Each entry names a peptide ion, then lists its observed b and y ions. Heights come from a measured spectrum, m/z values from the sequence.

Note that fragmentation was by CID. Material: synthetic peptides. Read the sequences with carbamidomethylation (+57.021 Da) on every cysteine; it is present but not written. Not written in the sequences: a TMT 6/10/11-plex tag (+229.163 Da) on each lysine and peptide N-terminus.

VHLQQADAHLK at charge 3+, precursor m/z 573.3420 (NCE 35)
188.642=1.0 (y1++)
233.652=7.0 (b2++)
290.194=1.0 (b3++)
313.713=31.0 (y3++)
329.239=9.0 (b1)
349.232=42.0 (y4++)
354.224=13.0 (b4++)
376.276=80.0 (y1)
406.745=8.0 (y5++)
418.253=29.0 (b5++)
442.264=8.0 (y6++)
453.772=15.0 (b6++)
466.298=16.0 (b2)
489.360=100.0 (y2)
506.293=7.0 (y7++)
511.285=67.0 (b7++)
546.804=27.0 (b8++)
579.382=11.0 (b3)
615.333=86.0 (b9++)
626.419=39.0 (y3)
626.864=19.0 (y9++)
671.875=35.0 (b10++)
695.394=29.0 (y10++)
697.456=20.0 (y4)
707.440=23.0 (b4)
812.483=19.0 (y5)
835.499=7.0 (b5)
883.520=18.0 (y6)
906.536=7.0 (b6)
1011.578=2.0 (y7)
1021.563=32.0 (b7)
1092.600=27.0 (b8)

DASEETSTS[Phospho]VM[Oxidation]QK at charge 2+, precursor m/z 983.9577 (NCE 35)
345.197=27.0 (b1)
376.276=20.0 (y1)
416.234=12.0 (b2)
503.266=8.0 (b3)
504.334=12.0 (y2)
553.262=2.0 (y7++)
632.309=32.0 (b4)
651.370=27.0 (y3)
668.307=10.0 (y9++)
750.438=32.0 (y4)
761.352=48.0 (b5)
776.344=1.0 (y11++)
862.399=32.0 (b6)
917.436=100.0 (y5)
949.431=21.0 (b7)
1018.484=4.0 (y6)
1050.479=19.0 (b8)
1105.516=10.0 (y7)
1206.564=14.0 (y8)
1217.477=2.0 (b9)
1316.546=1.0 (b10)
1335.606=2.0 (y9)
1463.581=3.0 (b11)
1464.649=3.0 (y10)
1551.681=4.0 (y11)
1591.640=8.0 (b12)
1622.718=8.0 (y12)

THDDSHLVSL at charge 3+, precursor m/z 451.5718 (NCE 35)
132.102=4.0 (y1)
219.134=33.0 (y2)
234.642=3.0 (b2++)
292.156=4.0 (b3++)
318.202=3.0 (y3)
328.192=2.0 (y6++)
349.669=4.0 (b4++)
385.706=10.0 (y7++)
393.185=2.0 (b5++)
431.286=3.0 (y4)
443.219=6.0 (y8++)
461.714=33.0 (b6++)
468.277=1.0 (b2)
518.256=100.0 (b7++)
567.791=82.0 (b8++)
568.345=61.0 (y5)
583.304=2.0 (b3)
611.307=40.0 (b9++)
655.377=1.0 (y6)
698.331=4.0 (b4)
770.404=2.0 (y7)
785.363=1.0 (b5)
885.431=1.0 (y8)

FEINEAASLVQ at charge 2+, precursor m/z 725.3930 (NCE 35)
246.145=36.4 (y2)
446.261=18.2 (y4)
588.335=9.1 (y6)
717.378=9.1 (y7)
862.451=18.2 (b5)
933.488=18.2 (b6)
1004.525=45.4 (b7)
1073.547=63.7 (y10)
1091.557=27.3 (b8)
1204.641=100.0 (b9)
1303.710=72.8 (b10)

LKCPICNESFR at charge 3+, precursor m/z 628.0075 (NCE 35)
322.187=4.0 (y2)
343.254=8.0 (b1)
350.760=20.0 (b2++)
409.219=36.0 (y3)
430.775=54.0 (b3++)
479.301=12.0 (b4++)
511.740=4.0 (y8++)
535.843=70.0 (b5++)
538.262=4.0 (y4)
591.755=6.0 (y9++)
615.859=30.0 (b6++)
652.305=10.0 (y5)
672.880=38.0 (b7++)
700.512=6.0 (b2)
737.402=100.0 (b8++)
770.384=46.0 (y10++)
780.918=58.0 (b9++)
812.336=40.0 (y6)
854.452=26.0 (b10++)
860.543=4.0 (b3)
925.420=6.0 (y7)
1022.472=28.0 (y8)
1070.680=4.0 (b5)
1182.503=10.0 (y9)

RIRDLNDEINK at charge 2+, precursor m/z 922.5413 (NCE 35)
376.276=8.0 (y1)
386.271=5.0 (b1)
490.319=7.0 (y2)
499.355=2.0 (b2)
556.822=4.0 (b7++)
603.403=14.0 (y3)
621.344=2.0 (b8++)
655.456=14.0 (b3)
673.367=5.0 (y9++)
677.886=1.0 (b9++)
729.909=2.0 (y10++)
732.445=100.0 (y4)
734.907=13.0 (b10++)
770.483=25.0 (b4)
847.472=8.0 (y5)
883.568=13.0 (b5)
961.515=3.0 (y6)
997.610=10.0 (b6)
1074.599=51.0 (y7)
1112.637=54.0 (b7)
1189.626=16.0 (y8)
1241.680=2.0 (b8)
1345.727=1.0 (y9)
1354.764=2.0 (b9)
1458.811=2.0 (y10)
1468.807=6.0 (b10)

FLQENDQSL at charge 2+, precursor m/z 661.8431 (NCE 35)
219.134=28.6 (y2)
377.239=14.3 (b1)
462.219=7.1 (y4)
490.323=42.9 (b2)
576.262=14.3 (y5)
618.381=57.1 (b3)
705.305=21.4 (y6)
747.424=35.7 (b4)
833.364=21.4 (y7)
861.467=35.7 (b5)
946.448=7.1 (y8)
976.494=28.6 (b6)
1104.552=100.0 (b7)

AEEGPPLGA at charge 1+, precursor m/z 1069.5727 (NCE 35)
301.207=2.0 (b1)
357.213=2.0 (y4)
430.250=31.0 (b2)
454.266=25.0 (y5)
511.287=12.0 (y6)
559.292=97.0 (b3)
616.314=60.0 (b4)
640.330=1.0 (y7)
713.367=27.0 (b5)
769.373=11.0 (y8)
810.419=11.0 (b6)
923.504=100.0 (b7)
980.525=58.0 (b8)

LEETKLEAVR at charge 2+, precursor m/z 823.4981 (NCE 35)
343.254=21.0 (b1)
345.224=60.0 (y3)
472.297=43.0 (b2)
474.267=10.0 (y4)
523.332=31.0 (y7++)
530.326=13.0 (b5++)
587.351=19.0 (y5)
587.853=51.0 (y8++)
601.339=51.0 (b3)
651.389=48.0 (b7++)
652.375=14.0 (y9++)
686.908=63.0 (b8++)
702.387=12.0 (b4)
736.442=100.0 (b9++)
944.609=15.0 (y6)
1045.657=52.0 (y7)
1059.645=19.0 (b5)
1172.729=24.0 (b6)
1174.699=41.0 (y8)
1301.772=74.0 (b7)
1303.742=49.0 (y9)
1372.809=30.0 (b8)
1471.877=62.0 (b9)

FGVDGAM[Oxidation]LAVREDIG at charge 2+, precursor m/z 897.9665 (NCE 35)
377.239=5.0 (b1)
434.260=5.0 (b2)
533.328=7.0 (b3)
589.294=5.0 (y5)
648.355=100.0 (b4)
681.874=5.0 (b11++)
688.362=4.0 (y6)
705.377=3.0 (b5)
709.851=1.0 (y14++)
746.395=7.0 (b12++)
759.400=5.0 (y7)
776.414=5.0 (b6)
803.908=94.0 (b13++)
860.451=21.0 (b14++)
872.484=3.0 (y8)
923.449=4.0 (b7)
1019.519=2.0 (y9)
1036.533=3.0 (b8)
1090.556=1.0 (y10)
1107.571=5.0 (b9)
1147.578=52.0 (y11)
1206.639=5.0 (b10)
1262.604=5.0 (y12)
1361.673=1.0 (y13)
1418.694=5.0 (y14)

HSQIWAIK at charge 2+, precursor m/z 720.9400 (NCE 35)
367.229=40.8 (b1)
376.276=65.3 (y1)
454.261=14.3 (b2)
476.764=8.2 (b6++)
489.360=46.9 (y2)
533.306=6.1 (b7++)
560.397=67.3 (y3)
582.320=57.1 (b3)
695.404=67.3 (b4)
746.476=100.0 (y4)
859.560=38.8 (y5)
881.483=36.7 (b5)
952.520=53.1 (b6)
987.619=26.5 (y6)
1065.604=55.1 (b7)
1074.651=69.4 (y7)

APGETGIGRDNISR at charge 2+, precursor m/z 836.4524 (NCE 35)
301.207=38.9 (b1)
375.235=2.8 (y3)
455.282=2.8 (b3)
489.278=100.0 (y4)
534.804=5.6 (b9++)
544.794=11.1 (y10++)
584.324=30.6 (b4)
592.317=16.7 (b10++)
604.305=25.0 (y5)
637.826=2.8 (y12++)
649.339=11.1 (b11++)
685.372=11.1 (b5)
686.352=58.3 (y13++)
705.881=16.7 (b12++)
742.393=16.7 (b6)
749.397=25.0 (b13++)
760.406=11.1 (y6)
817.427=8.3 (y7)
855.477=8.3 (b7)
912.499=8.3 (b8)
987.533=5.6 (y9)
1068.600=16.7 (b9)
1088.581=27.8 (y10)
1183.627=88.9 (b10)
1217.623=5.6 (y11)
1371.698=13.9 (y13)
1497.786=11.1 (b13)